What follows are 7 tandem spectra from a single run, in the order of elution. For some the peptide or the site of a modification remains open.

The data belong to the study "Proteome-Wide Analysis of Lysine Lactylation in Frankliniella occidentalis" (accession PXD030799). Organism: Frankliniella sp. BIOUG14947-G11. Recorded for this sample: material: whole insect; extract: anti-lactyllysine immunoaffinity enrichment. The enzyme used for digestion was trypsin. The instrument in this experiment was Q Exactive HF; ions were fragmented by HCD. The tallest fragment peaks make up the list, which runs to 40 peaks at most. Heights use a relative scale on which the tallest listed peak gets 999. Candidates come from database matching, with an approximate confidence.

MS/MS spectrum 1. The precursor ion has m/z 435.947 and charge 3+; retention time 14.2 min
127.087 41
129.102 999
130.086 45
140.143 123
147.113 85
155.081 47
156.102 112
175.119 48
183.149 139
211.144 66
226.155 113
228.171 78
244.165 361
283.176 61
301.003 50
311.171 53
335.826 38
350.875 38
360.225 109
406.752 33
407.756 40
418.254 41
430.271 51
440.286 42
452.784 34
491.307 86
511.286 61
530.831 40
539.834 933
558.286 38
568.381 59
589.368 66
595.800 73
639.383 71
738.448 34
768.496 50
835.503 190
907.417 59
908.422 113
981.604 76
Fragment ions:
147.113	y1
244.165	y2
440.286	y4
568.381	y5
768.496	y6
981.604	y9
491.307	y9^2
539.834	y10^2
360.225	y10^3
589.368	y11^2
228.171	b2
738.448	b7
129.102	y1-H2O
130.086	y1-NH3
226.155	y2-H2O
211.144	b2-NH3
430.271	precursor-NH3^3
127.087	internal PG-CO
155.081	internal PG
311.171	internal VPGG
511.286	internal PGGVK(lac)
639.383	internal PGGVK(lac)K
Likeliest peptide: KVPGGVK(lac)KPVPK
Est. probability: 85%

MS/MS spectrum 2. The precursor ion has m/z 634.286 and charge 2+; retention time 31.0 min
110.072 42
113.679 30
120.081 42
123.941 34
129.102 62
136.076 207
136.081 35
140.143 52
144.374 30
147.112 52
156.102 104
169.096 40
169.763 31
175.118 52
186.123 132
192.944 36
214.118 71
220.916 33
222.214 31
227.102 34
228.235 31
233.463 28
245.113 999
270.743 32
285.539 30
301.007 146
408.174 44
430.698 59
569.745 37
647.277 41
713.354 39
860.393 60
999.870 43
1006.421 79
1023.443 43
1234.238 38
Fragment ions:
245.113	y2
408.174	y3
214.118	b2
713.354	b6
860.393	b7
430.698	b7^2
1023.443	b8
227.102	y2-H2O
1006.421	b8-NH3
186.123	a2
136.076	Imm-Y
Likeliest peptide: NVGQK(lac)NM(ox)YPE
Est. probability: 40%

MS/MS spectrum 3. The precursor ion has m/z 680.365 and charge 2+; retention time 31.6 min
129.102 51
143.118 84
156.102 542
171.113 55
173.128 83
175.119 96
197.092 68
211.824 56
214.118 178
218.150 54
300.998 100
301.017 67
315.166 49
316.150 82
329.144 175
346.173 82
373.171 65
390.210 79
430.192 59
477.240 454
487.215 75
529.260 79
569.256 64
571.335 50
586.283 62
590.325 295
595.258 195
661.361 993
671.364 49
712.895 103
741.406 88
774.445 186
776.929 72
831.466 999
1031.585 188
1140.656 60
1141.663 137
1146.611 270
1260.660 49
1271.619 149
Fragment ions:
175.119	y1
390.210	y3
477.240	y4
590.325	y5
661.361	y6
774.445	y7
831.466	y8
1031.585	y9
1146.611	y10
1260.660	y11
214.118	b2
329.144	b3
529.260	b4
586.283	b5
197.092	b2-NH3
569.256	b5-NH3
671.364	precursor-H2O^2
143.118	internal GI-CO
171.113	internal GI
316.150	internal DK(lac)
373.171	internal DK(lac)G
430.192	internal NDK(lac)
487.215	internal NDK(lac)G
Likeliest peptide: VNDK(lac)GIAISSQR
Est. probability: 45%
Alternative assignments: VNDK(lac)GIALSSQR (prob. 45%)
These differ only by I and L, which have the same mass.

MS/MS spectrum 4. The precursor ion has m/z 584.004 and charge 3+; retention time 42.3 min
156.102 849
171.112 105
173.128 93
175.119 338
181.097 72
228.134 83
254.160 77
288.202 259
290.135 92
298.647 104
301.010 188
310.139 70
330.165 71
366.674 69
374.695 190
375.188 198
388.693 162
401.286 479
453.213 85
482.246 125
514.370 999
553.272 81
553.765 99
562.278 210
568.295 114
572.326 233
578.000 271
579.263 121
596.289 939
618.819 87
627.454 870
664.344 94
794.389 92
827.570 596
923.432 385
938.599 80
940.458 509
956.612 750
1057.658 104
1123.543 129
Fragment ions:
175.119	y1
288.202	y2
401.286	y3
514.370	y4
627.454	y5
827.570	y6
956.612	y7
1057.658	y8
254.160	b2
482.246	b4
596.289	b5
298.647	b5^2
794.389	b7
923.432	b8
1123.543	b9
562.278	b9^2
618.819	b10^2
938.599	y7-H2O
579.263	b5-NH3
290.135	b5-NH3^2
388.693	b7-H2O^2
453.213	b8-H2O^2
553.272	b9-H2O^2
553.765	b9-NH3^2
568.295	a5
578.000	precursor-H2O^3
330.165	internal EK(lac)
Likeliest peptide: RPNNNPTEK(lac)IILIR
Est. probability: 90%

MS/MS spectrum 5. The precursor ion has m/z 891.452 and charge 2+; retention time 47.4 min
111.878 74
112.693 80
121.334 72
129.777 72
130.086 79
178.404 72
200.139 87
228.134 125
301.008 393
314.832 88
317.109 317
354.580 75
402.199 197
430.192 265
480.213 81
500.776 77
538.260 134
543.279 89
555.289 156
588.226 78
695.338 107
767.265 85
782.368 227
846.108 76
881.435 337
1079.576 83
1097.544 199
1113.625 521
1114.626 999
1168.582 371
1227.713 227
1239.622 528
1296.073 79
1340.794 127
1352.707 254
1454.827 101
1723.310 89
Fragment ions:
695.338	y6
782.368	y7
881.435	y8
1239.622	y11
1352.707	y12
317.109	b3
430.192	b4
543.279	b5
130.086	y1-NH3
200.139	y2-H2O
402.199	a4
Likeliest peptide: SDNLLTAK(cm)VSNAEYAK
Est. probability: 35%

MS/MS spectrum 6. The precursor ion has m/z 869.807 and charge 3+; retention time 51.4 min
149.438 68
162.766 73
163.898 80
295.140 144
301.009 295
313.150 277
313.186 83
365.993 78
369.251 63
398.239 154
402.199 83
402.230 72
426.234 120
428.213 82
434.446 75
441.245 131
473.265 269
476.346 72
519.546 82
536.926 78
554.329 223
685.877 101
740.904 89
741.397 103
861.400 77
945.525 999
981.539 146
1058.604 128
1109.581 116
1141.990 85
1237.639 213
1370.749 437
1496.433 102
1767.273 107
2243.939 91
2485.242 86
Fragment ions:
313.186	b3
441.245	b4
554.329	b5
981.539	b9
1109.581	b10
1237.639	b11
740.904	y13-NH3^2
Likeliest peptide: IAQQIGQELQQPSQ(deam)IPEK(hib)ATLAK at M+1
Est. probability: 30%
Alternative assignments: IAQQIGQELQQ(deam)PSQIPEK(hib)ATLAK at M+1 (prob. 5%)

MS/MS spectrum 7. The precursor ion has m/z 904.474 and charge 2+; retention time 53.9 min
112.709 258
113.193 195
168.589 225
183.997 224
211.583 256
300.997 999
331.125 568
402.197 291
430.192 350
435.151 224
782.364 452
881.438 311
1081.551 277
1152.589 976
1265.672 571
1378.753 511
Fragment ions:
782.364	y7
881.438	y8
1081.551	y9
1152.589	y10
1265.672	y11
1378.753	y12
331.125	b3
430.192	b4
402.197	a4
Likeliest peptide: SENVLIAK(lac)VSNAEYAK
Est. probability: 40%